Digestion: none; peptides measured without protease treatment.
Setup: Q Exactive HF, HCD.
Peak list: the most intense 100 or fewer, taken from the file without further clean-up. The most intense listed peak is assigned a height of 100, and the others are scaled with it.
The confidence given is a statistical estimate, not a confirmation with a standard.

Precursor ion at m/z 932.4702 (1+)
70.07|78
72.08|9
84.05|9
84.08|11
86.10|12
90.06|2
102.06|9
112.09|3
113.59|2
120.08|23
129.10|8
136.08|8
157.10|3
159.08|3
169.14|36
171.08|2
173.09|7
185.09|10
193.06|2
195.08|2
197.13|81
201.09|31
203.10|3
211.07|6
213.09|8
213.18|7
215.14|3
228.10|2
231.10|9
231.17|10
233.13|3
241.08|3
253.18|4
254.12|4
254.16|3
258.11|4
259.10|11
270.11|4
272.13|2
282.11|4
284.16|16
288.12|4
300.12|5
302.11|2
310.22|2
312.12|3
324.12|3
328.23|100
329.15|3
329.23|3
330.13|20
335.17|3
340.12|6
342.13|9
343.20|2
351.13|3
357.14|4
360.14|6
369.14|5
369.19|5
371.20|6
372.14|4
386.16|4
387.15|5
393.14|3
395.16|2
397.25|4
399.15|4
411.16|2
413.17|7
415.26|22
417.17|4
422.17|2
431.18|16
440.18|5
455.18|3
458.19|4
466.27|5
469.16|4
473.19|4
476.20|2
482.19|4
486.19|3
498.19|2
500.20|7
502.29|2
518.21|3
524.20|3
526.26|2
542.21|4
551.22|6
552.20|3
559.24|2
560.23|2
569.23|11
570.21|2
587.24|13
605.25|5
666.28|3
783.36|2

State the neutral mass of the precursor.
A neutral mass of 931.463 Da follows from (m/z − 1.00728) × 1.

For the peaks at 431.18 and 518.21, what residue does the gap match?
The distance between the peaks is 87.03, which fits the residue mass of serine (S), 87.03.

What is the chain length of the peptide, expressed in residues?
9 residues long.

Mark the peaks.
Imm-P at 70.07; Imm-V at 72.08; Imm-E-H2O at 84.05; Imm-L/I at 86.10; Imm-E at 102.06; internal SP-CO at 157.10; internal PV-CO at 169.14; a2 at 173.09; internal SP at 185.09; internal PV at 197.13; b2 at 201.09; internal ET-CO at 203.10; internal ET-H2O at 213.09; internal ET at 231.10; y2 at 231.17; internal EE-H2O at 241.08; internal SSP-H2O at 254.12; internal EE at 259.10; internal SSP at 272.13; internal SPV at 284.16; y3-H2O at 310.22; y3 at 328.23; y3 isotope at 329.23; b3 at 330.13; internal EET-H2O at 342.13; internal EET at 360.14; internal SSPV at 371.20; y4-H2O at 397.25; b4-H2O at 413.17; y4 at 415.26; b4 at 431.18; b5-H2O at 500.20; y5 at 502.29; b5 at 518.21; b6-H2O at 587.24; b6 at 605.25; b8-H2O at 783.36

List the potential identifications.
* AEETSSPVI - 0.99

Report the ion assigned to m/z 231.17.
m/z 231.17 = y2; the last 2 residues (VI), charge 1+.

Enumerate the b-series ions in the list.
b2, b3, b4, b5 and b6.